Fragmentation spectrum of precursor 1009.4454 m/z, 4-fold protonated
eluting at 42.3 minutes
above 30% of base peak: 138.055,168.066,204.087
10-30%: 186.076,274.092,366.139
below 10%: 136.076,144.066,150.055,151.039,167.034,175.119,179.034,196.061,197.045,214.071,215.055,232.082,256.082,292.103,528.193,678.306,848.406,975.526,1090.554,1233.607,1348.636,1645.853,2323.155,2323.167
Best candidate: unassigned

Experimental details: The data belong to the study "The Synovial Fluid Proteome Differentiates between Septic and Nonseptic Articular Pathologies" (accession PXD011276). Derived from Equus caballus. The sample: material: synovial fluid; health: osteochondrosis; extract: ProteoMiner low-abundance protein enrichment, on-bead tryptic digest. Enzyme used for proteolysis: trypsin. The instrument in this experiment was Q Exactive.